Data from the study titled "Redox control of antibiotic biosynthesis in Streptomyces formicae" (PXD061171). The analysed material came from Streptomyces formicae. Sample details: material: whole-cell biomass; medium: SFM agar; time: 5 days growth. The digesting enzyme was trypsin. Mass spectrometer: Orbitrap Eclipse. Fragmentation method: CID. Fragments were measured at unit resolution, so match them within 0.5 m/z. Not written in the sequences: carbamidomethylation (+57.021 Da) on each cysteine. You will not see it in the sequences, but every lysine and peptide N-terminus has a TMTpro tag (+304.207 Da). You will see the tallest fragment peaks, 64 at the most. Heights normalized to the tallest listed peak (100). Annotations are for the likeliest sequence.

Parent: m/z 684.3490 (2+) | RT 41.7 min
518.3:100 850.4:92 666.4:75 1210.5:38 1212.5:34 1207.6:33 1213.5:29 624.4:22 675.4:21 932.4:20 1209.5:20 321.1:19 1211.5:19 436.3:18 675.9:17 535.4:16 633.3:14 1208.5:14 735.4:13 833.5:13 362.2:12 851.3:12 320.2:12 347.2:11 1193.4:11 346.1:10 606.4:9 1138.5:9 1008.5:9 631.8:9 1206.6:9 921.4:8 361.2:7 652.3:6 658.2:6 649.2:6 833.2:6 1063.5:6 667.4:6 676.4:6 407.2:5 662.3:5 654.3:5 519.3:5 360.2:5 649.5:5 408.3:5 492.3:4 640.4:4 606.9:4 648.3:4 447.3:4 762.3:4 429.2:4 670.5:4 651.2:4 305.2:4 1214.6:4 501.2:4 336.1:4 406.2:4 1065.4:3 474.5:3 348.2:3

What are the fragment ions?
360.2 is y3 +GQR | 447.3 is y4 +S | 518.3 is y5 +A | 633.3 is y6 +D | 762.3 is y7 +E | 833.5 is y8 +A | 932.4 is y9 +V | 436.3 is b1 +M | 535.4 is b2 +V | 606.4 is b3 +A | 735.4 is b4 +E | 850.4 is b5 +D | 921.4 is b6 +A | 1008.5 is b7 +S | 1065.4 is b8 +G | 1193.4 is b9 +Q | 429.2 is y4-H2O | 501.2 is y5-NH3 | 675.4 is precursor-H2O 2+ | 519.3 is y5 13C | 851.3 is b5 13C

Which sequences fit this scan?
MVAEDASGQR, probability 99%

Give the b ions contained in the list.
b1, b2, b3, b4, b5, b6, b7, b8 and b9.

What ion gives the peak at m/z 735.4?
m/z 735.4 corresponds to b4, i.e. the first 4 residues (MVAE), charge 1+.

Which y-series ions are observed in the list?
y3, y4, y5, y6, y7, y8 and y9.

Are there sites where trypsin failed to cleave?
Zero missed sites.